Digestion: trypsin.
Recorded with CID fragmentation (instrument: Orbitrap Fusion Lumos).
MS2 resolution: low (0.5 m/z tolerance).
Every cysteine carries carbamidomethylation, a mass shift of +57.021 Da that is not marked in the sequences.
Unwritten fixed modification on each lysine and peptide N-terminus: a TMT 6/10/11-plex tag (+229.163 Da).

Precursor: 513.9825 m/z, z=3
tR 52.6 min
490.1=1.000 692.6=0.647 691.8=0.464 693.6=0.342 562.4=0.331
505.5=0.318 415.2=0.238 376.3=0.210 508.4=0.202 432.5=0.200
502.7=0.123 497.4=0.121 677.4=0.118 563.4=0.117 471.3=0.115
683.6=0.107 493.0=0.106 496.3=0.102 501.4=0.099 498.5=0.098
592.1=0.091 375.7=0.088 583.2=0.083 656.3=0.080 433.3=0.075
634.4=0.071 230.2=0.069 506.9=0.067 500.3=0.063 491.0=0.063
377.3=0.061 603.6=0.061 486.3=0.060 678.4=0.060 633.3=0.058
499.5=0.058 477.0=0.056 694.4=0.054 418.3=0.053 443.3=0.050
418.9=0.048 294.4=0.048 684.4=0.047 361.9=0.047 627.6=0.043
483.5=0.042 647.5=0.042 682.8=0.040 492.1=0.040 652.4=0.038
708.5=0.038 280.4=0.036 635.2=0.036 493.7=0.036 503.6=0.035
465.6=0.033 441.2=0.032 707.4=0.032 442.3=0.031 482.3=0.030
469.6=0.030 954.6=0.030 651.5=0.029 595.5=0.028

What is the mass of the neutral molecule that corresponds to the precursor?
1538.926 Da, from (m/z − 1.00728) × 3.

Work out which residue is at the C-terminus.
Lysine [K].

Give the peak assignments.
y1 at 376.3 | y2 at 505.5 | y3 at 562.4 | y4 at 677.4 | b2^2 at 375.7 | b3^2 at 432.5 | b4^2 at 490.1 | b6^2 at 583.2 | precursor-H2O^3 at 508.4 | y1 M+1 at 377.3 | y3 M+1 at 563.4 | y4 M+1 at 678.4

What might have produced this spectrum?
KYIDGEK
Reliability: 0.98
Other candidates: none

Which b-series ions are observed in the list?
b2, b3, b4 and b6.